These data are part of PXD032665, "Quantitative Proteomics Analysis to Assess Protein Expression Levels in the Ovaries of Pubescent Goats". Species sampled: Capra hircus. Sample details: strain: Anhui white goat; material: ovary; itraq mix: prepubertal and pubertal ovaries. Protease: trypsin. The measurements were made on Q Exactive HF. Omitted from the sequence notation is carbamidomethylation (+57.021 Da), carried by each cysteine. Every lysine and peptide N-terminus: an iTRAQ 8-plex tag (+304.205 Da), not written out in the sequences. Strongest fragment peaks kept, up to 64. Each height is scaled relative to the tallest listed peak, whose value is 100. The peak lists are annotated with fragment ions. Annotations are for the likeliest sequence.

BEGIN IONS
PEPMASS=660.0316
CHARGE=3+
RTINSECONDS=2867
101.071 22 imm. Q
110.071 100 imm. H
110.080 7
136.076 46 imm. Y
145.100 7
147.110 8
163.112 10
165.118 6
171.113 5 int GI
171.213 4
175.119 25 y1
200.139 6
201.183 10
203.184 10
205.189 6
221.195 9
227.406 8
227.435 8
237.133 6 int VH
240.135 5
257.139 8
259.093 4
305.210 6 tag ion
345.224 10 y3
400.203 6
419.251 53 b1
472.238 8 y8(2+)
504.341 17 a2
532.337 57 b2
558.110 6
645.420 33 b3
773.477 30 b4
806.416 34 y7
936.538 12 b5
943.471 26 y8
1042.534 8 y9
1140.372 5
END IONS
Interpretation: NLIQYVHFGQEGIR - firm
Calculated mass: 1977.0739 Da; Precursor mass error: -0.5 ppm; Matched intensity: 79%; Bonds covered: 9 of 13; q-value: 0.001; Neutral mass: 1977.073 Da; Order not fixed by the main ion series: F8-E11, G12-I13